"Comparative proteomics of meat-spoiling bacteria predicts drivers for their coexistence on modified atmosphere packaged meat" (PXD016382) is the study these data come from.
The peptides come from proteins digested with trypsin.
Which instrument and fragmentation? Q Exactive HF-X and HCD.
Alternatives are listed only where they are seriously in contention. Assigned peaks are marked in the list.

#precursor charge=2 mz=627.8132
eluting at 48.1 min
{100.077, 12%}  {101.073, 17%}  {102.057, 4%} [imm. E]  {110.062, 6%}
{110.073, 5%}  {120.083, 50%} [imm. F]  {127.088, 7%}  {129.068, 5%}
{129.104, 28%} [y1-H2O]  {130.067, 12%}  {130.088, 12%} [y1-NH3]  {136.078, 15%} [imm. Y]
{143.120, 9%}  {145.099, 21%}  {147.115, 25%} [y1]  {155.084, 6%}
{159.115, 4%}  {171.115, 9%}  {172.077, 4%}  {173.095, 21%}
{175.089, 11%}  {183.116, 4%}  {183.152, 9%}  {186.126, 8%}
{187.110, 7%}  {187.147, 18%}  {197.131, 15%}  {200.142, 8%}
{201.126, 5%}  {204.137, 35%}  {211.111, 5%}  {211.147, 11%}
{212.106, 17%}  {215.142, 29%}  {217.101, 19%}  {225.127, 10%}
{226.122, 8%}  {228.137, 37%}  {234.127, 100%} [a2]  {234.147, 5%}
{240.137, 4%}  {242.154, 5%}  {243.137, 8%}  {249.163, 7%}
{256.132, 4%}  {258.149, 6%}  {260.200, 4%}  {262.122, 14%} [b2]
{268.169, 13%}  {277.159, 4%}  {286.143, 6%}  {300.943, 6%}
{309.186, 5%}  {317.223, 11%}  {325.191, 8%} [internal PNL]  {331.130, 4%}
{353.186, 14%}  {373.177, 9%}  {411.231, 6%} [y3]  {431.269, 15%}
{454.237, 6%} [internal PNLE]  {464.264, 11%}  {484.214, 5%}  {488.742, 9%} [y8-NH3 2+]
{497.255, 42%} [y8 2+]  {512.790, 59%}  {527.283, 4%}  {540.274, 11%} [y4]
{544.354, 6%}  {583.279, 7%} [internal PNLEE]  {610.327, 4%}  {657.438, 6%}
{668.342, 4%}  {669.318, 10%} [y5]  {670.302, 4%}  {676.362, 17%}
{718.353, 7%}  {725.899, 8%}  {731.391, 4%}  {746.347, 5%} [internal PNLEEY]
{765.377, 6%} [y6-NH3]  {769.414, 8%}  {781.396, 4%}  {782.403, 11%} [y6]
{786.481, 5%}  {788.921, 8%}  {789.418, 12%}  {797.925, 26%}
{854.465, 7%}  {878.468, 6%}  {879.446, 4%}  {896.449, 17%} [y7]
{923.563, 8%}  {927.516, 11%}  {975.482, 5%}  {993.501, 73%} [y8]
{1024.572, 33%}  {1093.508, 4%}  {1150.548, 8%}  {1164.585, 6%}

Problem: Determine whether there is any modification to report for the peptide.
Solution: No modifications to list.

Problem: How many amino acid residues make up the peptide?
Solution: 10 residues long.

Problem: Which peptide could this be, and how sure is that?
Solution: {"NFPNLEEYTK": "confident"}

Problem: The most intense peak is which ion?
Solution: The peak at m/z 234.127 is assigned to a2, which represents the first 2 residues (NF), charge 1+, minus CO.

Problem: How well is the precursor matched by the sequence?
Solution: Taking 627.8037 as the calculated m/z, the error equals +15.2 ppm.

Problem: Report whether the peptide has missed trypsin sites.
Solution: The peptide contains none.

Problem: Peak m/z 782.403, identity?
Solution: Assignment for m/z 782.403: y6, i.e. the last 6 residues (LEEYTK), charge 1+.